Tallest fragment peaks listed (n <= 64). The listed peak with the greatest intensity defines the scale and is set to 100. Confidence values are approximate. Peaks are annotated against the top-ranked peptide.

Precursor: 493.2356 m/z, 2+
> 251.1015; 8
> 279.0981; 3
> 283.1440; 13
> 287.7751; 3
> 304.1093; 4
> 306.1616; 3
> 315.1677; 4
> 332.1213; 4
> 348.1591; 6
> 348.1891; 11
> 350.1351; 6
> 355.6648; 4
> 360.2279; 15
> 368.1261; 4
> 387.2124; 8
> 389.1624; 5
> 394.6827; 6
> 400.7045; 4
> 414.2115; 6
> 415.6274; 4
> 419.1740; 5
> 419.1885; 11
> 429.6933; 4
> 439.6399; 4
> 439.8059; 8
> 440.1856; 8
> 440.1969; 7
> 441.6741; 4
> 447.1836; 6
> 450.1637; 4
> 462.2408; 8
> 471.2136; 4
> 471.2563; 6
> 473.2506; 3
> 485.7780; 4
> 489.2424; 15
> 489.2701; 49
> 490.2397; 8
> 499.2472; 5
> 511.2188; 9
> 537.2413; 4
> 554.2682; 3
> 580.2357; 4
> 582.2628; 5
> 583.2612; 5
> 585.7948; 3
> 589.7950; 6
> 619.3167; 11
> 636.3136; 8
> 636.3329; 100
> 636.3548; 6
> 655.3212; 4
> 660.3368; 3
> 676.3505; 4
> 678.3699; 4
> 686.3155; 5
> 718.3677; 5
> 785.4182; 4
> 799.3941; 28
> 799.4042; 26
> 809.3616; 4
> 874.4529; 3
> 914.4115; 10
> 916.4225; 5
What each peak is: 360.2279 y4, 489.2701 y5 +E, 636.3329 y6 +F, 799.3941 y7 +Y, 914.4115 y8 +D, 350.1351 b3 +ADY, 471.2563 y5-H2O, 619.3167 y6-NH3, 332.1213 b3-H2O, 251.1015 int. DY-CO, 279.0981 int. DY, 511.2188 int. YFEA
Top hit: ADYFEAAAK (0.99)
PTMs: none; Monoisotopic mass: 984.4553 Da; Precursor error: +1.4 ppm; Intensity explained: 45%; Cleavages seen: 5 of 8; From protein: Aspartyl/glutamyl-tRNA(Asn/Gln) amidotransferase subunit B (gatB, Q9A5L1); Position in protein: 349-357; Observed mass: 984.457 Da; Residues the ladder does not order: A6-K9

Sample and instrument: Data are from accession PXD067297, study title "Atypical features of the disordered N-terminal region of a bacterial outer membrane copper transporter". The sample comes from Caulobacter vibrioides NA1000. Sample conditions: strain: NA1000; medium: PYE. Digest: trypsin. The measurements were made on timsTOF Pro.